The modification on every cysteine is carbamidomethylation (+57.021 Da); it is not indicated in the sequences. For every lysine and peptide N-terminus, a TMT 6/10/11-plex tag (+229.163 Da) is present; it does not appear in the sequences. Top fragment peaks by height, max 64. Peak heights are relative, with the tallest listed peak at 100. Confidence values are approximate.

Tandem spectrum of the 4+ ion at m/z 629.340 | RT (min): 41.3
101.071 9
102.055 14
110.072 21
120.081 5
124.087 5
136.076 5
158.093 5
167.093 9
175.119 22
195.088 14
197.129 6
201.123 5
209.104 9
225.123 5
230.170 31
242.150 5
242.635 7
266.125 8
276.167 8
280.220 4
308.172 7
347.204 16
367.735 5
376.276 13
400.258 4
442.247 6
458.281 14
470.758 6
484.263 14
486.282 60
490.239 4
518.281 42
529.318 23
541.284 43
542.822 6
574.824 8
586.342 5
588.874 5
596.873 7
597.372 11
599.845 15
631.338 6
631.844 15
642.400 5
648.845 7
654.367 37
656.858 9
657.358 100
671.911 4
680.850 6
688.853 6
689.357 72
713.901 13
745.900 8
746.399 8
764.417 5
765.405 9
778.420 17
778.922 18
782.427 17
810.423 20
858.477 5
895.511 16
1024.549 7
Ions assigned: 175.119 y1, 276.167 y2, 347.204 y3, 484.263 y4, 242.635 y4²⁺, 541.284 y5, 654.367 y6, 782.427 y7, 895.511 y8, 1024.549 y9, 367.735 b2²⁺, 518.281 b5²⁺, 574.824 b6²⁺, 631.844 b7²⁺, 689.357 b8²⁺, 745.900 b9²⁺, 810.423 b10²⁺, 158.093 y1-NH3, 764.417 y7-H2O, 765.405 y7-NH3, 680.850 b8-NH3²⁺, 167.093 internal GH-CO, 195.088 internal GH, 209.104 internal HA, 242.150 internal LQ, 266.125 internal GHA, 308.172 internal LGH, 101.071 Imm-Q, 102.055 Imm-E, 110.072 Imm-H, 230.170 cleaved tag, 746.399 b9²⁺ M+1
Leading candidate: KM(+15.99)EGDLNDLELQLGHATR
Assignment confidence: 99%
Competing matches: none
Theoretical neutral mass: 2513.3314 Da; Share of listed intensity explained: 56%

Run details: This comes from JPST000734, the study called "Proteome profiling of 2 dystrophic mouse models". The sample comes from Mus musculus. Sample conditions: strain: C57BL/6 background; material: tibialis anterior muscle; health: mixed: healthy and Duchenne muscular dystrophy models; multiplexed genotypes: wild type, mdx, mdx52 (3 mice each); fraction: IEF fraction 72. Digestion of the proteins employed trypsin. The mass spectrometer used was Q Exactive, with HCD as the fragmentation method.